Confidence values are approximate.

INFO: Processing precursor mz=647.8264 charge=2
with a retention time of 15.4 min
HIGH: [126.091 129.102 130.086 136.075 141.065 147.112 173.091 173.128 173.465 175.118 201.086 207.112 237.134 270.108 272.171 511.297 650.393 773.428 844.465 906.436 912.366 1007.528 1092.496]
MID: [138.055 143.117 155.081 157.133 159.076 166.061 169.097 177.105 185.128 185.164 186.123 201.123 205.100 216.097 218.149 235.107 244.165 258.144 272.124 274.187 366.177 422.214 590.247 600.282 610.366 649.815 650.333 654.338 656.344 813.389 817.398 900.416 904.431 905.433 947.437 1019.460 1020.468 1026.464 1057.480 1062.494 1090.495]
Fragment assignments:
mz,ion
147.112,y_1 +K
511.297,y_4 +HVQ
610.366,y_5 +V
773.428,y_6 +Y
844.465,y_7 +A
1007.528,y_8 +Y
159.076,b_2 +GT
1020.468,b_9
129.102,y_1-H2O
130.086,y_1-NH3
258.144,y_2-NH3
141.065,b_2-H2O
270.108,b_3-H2O
136.075,immonium Y
Proposed sequence: GTEYAYVHVQK
Confidence: 0.99
Modified residues: none
Formula: C59H87N15O18
Calculated mass: 1293.6354 Da
Explained intensity: 30%
Backbone bonds with an ion: 8 of 10
Order not fixed by the main ion series: G1-T2, H8-V9

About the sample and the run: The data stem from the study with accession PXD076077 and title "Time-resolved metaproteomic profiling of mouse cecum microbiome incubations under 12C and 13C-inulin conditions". The peptides come from proteins digested with trypsin. These are HCD spectra acquired on Orbitrap Fusion.